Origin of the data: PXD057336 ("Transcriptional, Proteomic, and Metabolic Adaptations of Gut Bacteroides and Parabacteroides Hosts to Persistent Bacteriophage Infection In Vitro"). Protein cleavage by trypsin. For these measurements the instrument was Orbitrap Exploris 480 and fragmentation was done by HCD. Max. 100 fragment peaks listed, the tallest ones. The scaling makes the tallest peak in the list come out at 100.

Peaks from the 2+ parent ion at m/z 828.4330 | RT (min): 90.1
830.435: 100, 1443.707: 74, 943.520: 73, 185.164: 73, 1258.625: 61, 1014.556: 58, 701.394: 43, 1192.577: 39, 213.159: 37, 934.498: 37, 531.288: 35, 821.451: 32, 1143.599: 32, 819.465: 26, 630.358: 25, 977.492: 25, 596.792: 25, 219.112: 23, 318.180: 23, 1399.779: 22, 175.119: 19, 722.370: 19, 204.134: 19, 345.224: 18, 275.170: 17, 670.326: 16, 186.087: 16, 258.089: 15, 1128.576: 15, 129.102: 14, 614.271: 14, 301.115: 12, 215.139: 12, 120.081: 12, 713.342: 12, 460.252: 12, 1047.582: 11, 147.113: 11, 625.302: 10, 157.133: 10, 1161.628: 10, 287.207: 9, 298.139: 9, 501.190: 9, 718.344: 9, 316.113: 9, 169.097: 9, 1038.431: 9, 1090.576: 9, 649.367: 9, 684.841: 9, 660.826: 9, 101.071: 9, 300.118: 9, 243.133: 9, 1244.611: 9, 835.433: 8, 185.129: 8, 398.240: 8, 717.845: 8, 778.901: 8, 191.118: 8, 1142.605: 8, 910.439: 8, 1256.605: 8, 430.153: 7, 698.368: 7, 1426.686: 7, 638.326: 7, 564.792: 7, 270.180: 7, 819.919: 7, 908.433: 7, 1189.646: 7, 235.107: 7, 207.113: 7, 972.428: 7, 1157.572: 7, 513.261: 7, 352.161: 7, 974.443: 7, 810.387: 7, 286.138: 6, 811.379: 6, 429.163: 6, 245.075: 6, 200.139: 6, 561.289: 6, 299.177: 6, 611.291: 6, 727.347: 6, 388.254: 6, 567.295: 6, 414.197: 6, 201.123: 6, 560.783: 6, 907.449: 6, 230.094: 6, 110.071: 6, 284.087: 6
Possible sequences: {"VIGQDEAIEAVADAVR": "99%"}
Modified residues: none
Theoretical neutral mass: 1654.8526 Da
Error: -0.7 ppm
Share of listed intensity explained: 53%
Measured neutral mass: 1654.851 Da
Residues whose order the peaks leave open: A14-V15
Peak assignments: immonium Q (101.071), AI-CO internal (157.133), y1 (175.119), AI internal (185.129), a2 (185.164), GQ internal (186.087), b2 (213.159), IE-CO internal (215.139), IE internal (243.133), DE internal (245.075), b3 (270.180), VAD internal (286.138), GQD internal (301.115), DEA internal (316.113), y3 (345.224), b4 (398.240), IGQD internal (414.197), GQDE internal (430.153), y4 (460.252), b5 (513.261), y5 (531.288), y6 (630.358), y13-H2O++ (684.841), y7 (701.394), b7 (713.342), y15++ (778.901), prec-NH3++ (819.919), y8 (830.435), y9 (943.520), y10 (1014.556), y11 (1143.599), y12 (1258.625), y14-NH3 (1426.686), y14 (1443.707)